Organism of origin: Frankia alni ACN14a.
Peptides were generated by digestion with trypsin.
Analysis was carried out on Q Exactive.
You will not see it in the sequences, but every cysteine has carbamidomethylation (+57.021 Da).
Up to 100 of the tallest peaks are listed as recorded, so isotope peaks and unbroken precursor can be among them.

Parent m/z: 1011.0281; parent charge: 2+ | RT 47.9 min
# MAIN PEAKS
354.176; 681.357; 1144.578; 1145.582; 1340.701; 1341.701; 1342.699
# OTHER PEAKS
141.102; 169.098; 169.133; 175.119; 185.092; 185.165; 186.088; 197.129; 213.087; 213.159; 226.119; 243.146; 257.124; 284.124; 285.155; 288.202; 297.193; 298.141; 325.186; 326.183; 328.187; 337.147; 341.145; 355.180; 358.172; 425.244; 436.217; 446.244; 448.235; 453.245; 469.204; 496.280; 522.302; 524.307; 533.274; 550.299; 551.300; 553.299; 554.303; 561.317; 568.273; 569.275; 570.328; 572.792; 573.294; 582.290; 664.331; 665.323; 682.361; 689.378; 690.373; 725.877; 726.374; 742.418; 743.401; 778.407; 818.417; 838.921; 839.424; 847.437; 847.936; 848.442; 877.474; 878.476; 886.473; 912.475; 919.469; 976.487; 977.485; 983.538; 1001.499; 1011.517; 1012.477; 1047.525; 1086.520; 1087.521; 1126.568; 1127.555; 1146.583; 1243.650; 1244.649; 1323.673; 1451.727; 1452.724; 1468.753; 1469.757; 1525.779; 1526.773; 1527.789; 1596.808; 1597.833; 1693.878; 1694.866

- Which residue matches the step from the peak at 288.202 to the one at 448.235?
  Subtraction gives 160.033, which matches the residue mass of cysteine (C) with carbamidomethylation (160.031).

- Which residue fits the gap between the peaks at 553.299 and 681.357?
  A gap of 128.058 fits glutamine (Q), residue mass 128.059.

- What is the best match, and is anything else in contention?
  VLDPAGQPVPAGTEGAICLR
Posterior probability: 99%

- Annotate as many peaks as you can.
  141.102 -> internal PA-28; 169.098 -> internal PA; 169.133 -> internal PV-28; 175.119 -> y1; 185.092 -> internal DP-28; 185.165 -> a2; 186.088 -> internal GQ; 197.129 -> internal PV; 213.087 -> internal DP; 213.159 -> b2; 226.119 -> internal QP; 257.124 -> internal AGQ; 284.124 -> internal DPA; 288.202 -> y2; 325.186 -> internal QPV; 328.187 -> b3; 341.145 -> internal DPAG; 354.176 -> internal PAGQ; 355.180 -> internal PAGQ M+1; 425.244 -> b4; 448.235 -> y3; 496.280 -> b5; 550.299 -> internal PAGQPV; 551.300 -> internal PAGQPV M+1; 553.299 -> b6; 554.303 -> b6 M+1; 561.317 -> y4; 572.792 -> y11^2; 573.294 -> y11^2 M+1; 664.331 -> b7-17; 681.357 -> b7; 682.361 -> b7 M+1; 689.378 -> y6; 725.877 -> y14-18^2; 726.374 -> y14-18^2 M+1; 778.407 -> b8; 818.417 -> y7; 838.921 -> y17-17^2; 839.424 -> y17-17^2 M+1; 847.437 -> y17^2; 847.936 -> y17^2 M+1; 848.442 -> y17^2 M+2; 877.474 -> b9; 878.476 -> b9 M+1; 919.469 -> y8; 976.487 -> y9; 977.485 -> y9 M+1; 1047.525 -> y10; 1126.568 -> y11-18; 1127.555 -> y11-17; 1144.578 -> y11; 1145.582 -> y11 M+1; 1146.583 -> y11 M+2; 1243.650 -> y12; 1244.649 -> y12 M+1; 1323.673 -> y13-17; 1340.701 -> y13; 1341.701 -> y13 M+1; 1342.699 -> y13 M+2; 1451.727 -> y14-17; 1452.724 -> y14-17 M+1; 1468.753 -> y14; 1469.757 -> y14 M+1; 1525.779 -> y15; 1526.773 -> y15 M+1; 1527.789 -> y15 M+2; 1596.808 -> y16; 1693.878 -> y17

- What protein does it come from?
  Acetyl-CoA synthetase of the propionate catabolism operon with firefly luciferase-like ATPase domain (prpE, Q0RTP1), residues 452 to 471.

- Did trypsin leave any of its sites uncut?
  Count: 0.

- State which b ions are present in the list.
  b2, b3, b4, b5, b6, b7, b8 and b9.

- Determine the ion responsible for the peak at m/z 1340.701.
  The ion at m/z 1340.701 is y13, corresponding to the last 13 residues (PVPAGTEGAICLR), charge 1+.